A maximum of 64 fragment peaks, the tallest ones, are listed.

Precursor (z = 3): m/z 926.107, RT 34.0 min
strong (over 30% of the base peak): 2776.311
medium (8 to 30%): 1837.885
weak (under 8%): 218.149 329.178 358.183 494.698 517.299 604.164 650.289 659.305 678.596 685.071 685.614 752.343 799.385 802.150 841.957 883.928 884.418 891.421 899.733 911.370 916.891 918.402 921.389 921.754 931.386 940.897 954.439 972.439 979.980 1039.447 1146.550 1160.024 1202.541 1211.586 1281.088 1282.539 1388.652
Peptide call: DAGLQPSDIDYVNAHGTSTMADGIEAK
Confidence: 0.55
Precursor neutral mass: 2775.299 Da
Peak annotations: 218.15 [y(2)] | 329.18 [y(3)-H2O] | 517.30 [y(5)] | 659.31 [y(13)^2+] | 1388.65 [b(13)]

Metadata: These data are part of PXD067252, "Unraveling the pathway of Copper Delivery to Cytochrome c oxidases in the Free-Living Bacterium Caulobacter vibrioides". The sample analysed here came from Caulobacter vibrioides NA1000. Protease: trypsin. The spectra were recorded on timsTOF Pro.